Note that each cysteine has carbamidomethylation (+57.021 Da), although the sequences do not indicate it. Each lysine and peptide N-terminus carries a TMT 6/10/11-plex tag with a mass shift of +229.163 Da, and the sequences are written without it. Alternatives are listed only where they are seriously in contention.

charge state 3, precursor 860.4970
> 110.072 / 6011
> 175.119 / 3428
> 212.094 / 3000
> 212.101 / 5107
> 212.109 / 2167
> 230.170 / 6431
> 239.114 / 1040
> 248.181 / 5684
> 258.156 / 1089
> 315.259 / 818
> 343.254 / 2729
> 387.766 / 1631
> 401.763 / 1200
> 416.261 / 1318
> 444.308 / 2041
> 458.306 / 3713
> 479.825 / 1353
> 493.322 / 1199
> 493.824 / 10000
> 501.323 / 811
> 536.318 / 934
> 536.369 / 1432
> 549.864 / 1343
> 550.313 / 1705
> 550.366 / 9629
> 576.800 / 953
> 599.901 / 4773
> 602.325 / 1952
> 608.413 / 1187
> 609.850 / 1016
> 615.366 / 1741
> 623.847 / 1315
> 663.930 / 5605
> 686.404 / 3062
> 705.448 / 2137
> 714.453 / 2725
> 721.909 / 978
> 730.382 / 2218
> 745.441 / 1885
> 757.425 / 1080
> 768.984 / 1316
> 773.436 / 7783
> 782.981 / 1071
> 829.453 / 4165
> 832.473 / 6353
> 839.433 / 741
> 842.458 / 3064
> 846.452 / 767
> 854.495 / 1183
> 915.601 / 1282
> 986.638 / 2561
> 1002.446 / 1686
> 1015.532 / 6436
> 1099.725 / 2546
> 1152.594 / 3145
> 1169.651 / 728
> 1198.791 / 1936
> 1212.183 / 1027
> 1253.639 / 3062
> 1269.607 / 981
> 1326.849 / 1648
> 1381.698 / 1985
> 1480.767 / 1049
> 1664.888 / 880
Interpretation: KSQLALVQTHWVQGELQR, confident, 99%
Mods: only the fixed ones
Elemental formula: C110[13C]8H193N31[15N]2O31
Explained intensity: 58%
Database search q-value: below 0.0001
From protein: Porphobilinogen deaminase (hemC, Q31PM2)
Observed mass: 2578.469 Da
Order taken from the database: K1-Q3, G14-E15, L16-Q17
Fragment annotation:
110.07: immonium H
175.12: y1
230.17: tag ion
239.11: internal-TH
401.76: b3++
416.26: y3
458.31: b4++
493.82: b5++
550.37: b6++
576.80: y9++
599.90: b7++
602.33: y5
663.93: b8++
705.45: b9-H2O++
714.45: b9++
730.38: y6
782.98: b10++
829.45: y7
854.50: prec-H2O+++
915.60: b4
986.64: b5
1015.53: y8
1099.73: b6
1152.59: y9
1198.79: b7
1253.64: y10
1326.85: b8
1381.70: y11
1480.77: y12
1664.89: y14

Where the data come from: Taxon: Synechococcus elongatus PCC 7942 = FACHB-805. Protease for the digest: trypsin.